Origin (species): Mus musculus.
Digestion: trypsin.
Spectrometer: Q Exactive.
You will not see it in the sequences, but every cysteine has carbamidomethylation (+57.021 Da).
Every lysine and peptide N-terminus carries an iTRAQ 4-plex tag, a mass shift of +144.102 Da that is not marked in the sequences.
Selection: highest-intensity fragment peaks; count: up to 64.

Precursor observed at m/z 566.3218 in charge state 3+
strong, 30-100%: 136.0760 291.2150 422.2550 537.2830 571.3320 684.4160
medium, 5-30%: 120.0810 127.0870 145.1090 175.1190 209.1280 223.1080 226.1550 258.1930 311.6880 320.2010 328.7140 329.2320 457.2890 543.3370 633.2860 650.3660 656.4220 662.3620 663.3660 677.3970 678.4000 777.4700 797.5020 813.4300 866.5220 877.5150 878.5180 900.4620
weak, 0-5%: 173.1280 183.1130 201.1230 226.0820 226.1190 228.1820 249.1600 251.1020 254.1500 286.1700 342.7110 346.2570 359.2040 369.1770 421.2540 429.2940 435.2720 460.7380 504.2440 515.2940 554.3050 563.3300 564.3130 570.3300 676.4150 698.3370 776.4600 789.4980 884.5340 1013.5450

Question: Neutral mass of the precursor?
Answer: Computed: 1695.944 Da. Method: (m/z − 1.00728) × 3.

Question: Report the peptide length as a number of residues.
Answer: A total of 12 residues.

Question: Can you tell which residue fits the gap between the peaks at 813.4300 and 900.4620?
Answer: The gap comes to 87.0320. The residue that fits is serine (S), residue mass 87.0320.

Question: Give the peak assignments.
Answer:
291.2150: y1
422.2550: y2
537.2830: y3
650.3660: y4
813.4300: y5
900.4620: y6
1013.5450: y7
258.1930: b1
329.2320: b2
457.2890: b3
571.3320: b4
684.4160: b5
797.5020: b6
884.5340: b7
554.3050: b4-NH3
866.5220: b7-H2O
429.2940: a3
543.3370: a4
656.4220: a5
173.1280: internal-LS-CO
183.1130: internal-LS-H2O
201.1230: internal-LS
223.1080: internal-SY-CO
251.1020: internal-SY
136.0760: immonium Y
145.1090: tag ion

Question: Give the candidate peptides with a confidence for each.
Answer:
1) LAQNILSYLDMK (0.99)

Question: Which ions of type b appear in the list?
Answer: b1, b2, b3, b4, b5, b6 and b7.

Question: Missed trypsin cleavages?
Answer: Zero.